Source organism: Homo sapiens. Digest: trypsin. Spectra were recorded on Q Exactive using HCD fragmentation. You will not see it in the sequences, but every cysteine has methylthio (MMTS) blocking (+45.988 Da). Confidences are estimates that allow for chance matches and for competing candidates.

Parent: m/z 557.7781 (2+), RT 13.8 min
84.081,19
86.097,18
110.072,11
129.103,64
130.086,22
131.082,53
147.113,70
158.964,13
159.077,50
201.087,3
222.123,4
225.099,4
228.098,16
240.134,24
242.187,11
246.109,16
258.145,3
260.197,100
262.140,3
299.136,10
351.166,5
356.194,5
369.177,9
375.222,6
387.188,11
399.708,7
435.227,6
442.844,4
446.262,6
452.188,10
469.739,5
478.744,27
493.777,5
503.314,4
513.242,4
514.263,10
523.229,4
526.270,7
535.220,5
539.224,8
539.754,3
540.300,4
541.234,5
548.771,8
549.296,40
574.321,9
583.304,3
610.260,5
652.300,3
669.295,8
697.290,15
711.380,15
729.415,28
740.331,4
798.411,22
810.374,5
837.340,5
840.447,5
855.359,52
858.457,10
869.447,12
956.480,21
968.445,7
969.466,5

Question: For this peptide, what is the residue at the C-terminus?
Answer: Residue: lysine (K).

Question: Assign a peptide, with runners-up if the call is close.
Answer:
- SASASHQADIK (99%)

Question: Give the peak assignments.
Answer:
ion	m/z
y1	147.113
y2	260.197
y3	375.222
y4	446.262
y5	574.321
y6	711.380
y6²⁺	356.194
y7	798.411
y7²⁺	399.708
y8	869.447
y8²⁺	435.227
y9	956.480
y9²⁺	478.744
y10²⁺	514.263
b2	159.077
b3	246.109
b6	541.234
b7	669.295
b8	740.331
b9	855.359
b10	968.445
y1-H2O	129.103
y1-NH3	130.086
y2-H2O	242.187
y9-H2O²⁺	469.739
b3-H2O	228.098
b4-H2O	299.136
b6-H2O	523.229
a2	131.082
a6	513.242
p-H2O²⁺	548.771
int(SH)	225.099
int(HQAD)	452.188
immonium K-NH3	84.081
immonium L/I	86.097
immonium H	110.072

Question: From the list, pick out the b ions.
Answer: b2, b3, b6, b7, b8, b9 and b10.

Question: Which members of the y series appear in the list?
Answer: y1, y2, y3, y4, y5, y6, y7, y8, y9 and y10.

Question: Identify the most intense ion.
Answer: m/z 260.197: y2, the last 2 residues (IK), charge 1+.